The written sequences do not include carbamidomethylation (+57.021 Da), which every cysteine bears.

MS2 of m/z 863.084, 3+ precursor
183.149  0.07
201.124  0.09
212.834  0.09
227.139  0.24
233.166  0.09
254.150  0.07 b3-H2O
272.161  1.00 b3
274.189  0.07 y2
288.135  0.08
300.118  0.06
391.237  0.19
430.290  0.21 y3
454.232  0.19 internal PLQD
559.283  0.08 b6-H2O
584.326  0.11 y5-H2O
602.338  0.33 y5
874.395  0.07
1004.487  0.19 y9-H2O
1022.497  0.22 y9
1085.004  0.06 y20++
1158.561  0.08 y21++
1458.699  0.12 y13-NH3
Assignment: TGLFGTSETFAPLQDASFDGDRVR - highly likely
Mods: none | Elemental formula: C113H171N31O39 | Backbone bonds with an ion: 6 of 23 | Neutral mass: 2586.230 Da | Residues the ladder does not order: T1-L3, G5-D15, A16-D19, G20-D21, V23-R24

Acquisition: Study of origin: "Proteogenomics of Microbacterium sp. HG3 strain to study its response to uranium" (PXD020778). The analysed material came from Microbacterium sp. Cleaved with trypsin. The spectra were recorded on Q Exactive HF.